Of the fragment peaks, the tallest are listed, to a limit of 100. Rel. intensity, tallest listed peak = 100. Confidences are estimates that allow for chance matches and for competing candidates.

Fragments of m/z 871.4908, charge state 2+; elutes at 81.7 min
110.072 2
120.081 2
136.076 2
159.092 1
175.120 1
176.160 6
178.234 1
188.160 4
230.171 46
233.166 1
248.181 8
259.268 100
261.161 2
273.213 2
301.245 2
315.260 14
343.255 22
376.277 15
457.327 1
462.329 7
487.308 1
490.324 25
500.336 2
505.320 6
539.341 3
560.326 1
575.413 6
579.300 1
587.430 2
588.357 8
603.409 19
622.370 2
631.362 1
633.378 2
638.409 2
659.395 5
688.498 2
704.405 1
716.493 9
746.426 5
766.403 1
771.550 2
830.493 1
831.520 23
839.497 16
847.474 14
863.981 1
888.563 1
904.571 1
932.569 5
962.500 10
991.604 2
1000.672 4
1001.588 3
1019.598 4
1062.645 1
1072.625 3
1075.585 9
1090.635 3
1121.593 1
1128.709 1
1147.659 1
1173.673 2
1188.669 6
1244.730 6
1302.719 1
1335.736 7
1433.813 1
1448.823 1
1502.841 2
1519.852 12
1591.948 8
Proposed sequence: [+229.1629]-LFLLDTSAM[+15.9949]EK[+229.1629] [confident]
PTMs: a TMT 6/10/11-plex tag on the N-terminus, oxidation on M9 and a TMT 6/10/11-plex tag on K11
Monoisotopic mass: 1740.9738 Da
Explained intensity: 61%
Backbone bonds with an ion: 10 of 10
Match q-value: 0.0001
From protein: Glycerol uptake operon antiterminator regulatory protein (glpP, P30300)
Protein positions: 105-115
Organism: Bacillus subtilis
Observed mass: 1740.967 Da
Order not fixed by the main ion series: none
Explained peaks: y1 376.277; y2 505.320; b1 343.255; b2 490.324; b3 603.409; b4 716.493; b5 831.520; b6 932.569; b7 1019.598; b8 1090.635; y2-18 487.308; y3-64 588.357; y4-64 659.395; y5-64 746.426; y6-64 847.474; y7-64 962.500; y8-64 1075.585; y9-64 1188.669; y10-64 1335.736; b7-18 1001.588; b8-18 1072.625; b9-64 1173.673; b10-64 1302.719; a1 315.260; a2 462.329; a3 575.413; a4 688.498; a6 904.571; a7 991.604; a8 1062.645; precursor-64^2 839.497; immonium F 120.081; intact tag 230.171

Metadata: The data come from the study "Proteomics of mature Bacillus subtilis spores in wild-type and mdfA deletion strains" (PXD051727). The sample is from Bacillus subtilis PY79. Sample conditions: strain: PY79; material: mature spores; extract: high pH reversed-phase peptide fraction; fraction: 6. enzyme=trypsin. For these measurements the instrument was Orbitrap Fusion.